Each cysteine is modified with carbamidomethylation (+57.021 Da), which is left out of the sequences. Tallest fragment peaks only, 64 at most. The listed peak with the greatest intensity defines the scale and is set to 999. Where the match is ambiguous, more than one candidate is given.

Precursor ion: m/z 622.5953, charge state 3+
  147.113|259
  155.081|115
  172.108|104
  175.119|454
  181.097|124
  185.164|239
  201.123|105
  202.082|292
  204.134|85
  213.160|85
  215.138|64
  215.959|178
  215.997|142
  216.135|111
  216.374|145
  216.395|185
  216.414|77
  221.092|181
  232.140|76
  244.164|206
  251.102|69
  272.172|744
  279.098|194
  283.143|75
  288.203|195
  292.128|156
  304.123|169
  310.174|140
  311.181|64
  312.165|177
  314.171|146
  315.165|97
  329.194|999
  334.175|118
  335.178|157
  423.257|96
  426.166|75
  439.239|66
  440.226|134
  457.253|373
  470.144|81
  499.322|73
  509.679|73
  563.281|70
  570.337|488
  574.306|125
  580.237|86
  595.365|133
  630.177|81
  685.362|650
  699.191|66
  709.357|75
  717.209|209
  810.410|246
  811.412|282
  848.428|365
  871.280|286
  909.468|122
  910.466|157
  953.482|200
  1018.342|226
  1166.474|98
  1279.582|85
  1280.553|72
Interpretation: DCGHCSPGFYDLQPGR (prob. 0.99)
Modifications: only the fixed ones | Chemical formula: C78H112N24O26S2 | Error: +1.1 ppm | Matched intensity: 46% | Bonds covered: 11 of 15 | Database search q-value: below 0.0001 | Source protein: Laminin subunit gamma 3 (LAMC3, F1N0T1) | Residues: 899-914 | Organism: Bos taurus
Labelled peaks: internal-PG = 155.08, y1 = 175.12, y2 = 232.14, internal-YD-CO = 251.10, internal-YD = 279.10, y3-H2O = 311.18, y3-NH3 = 312.17, y3 = 329.19, internal-FYD = 426.17, y4-H2O = 439.24, y4-NH3 = 440.23, y4 = 457.25, b4 = 470.14, b9²⁺ = 509.68, y5 = 570.34, internal-PGFYD = 580.24, b5 = 630.18, y6 = 685.36, b6-H2O = 699.19, b6 = 717.21, y7 = 848.43, b8 = 871.28, b9 = 1018.34

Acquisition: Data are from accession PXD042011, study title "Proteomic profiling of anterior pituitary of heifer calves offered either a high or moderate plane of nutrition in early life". Biological source: Bos taurus. Recorded for this sample: material: anterior pituitary; time: 21 weeks of age. Proteolysis: trypsin. Mass spectrometer: Q Exactive HF. Fragmentation method: HCD.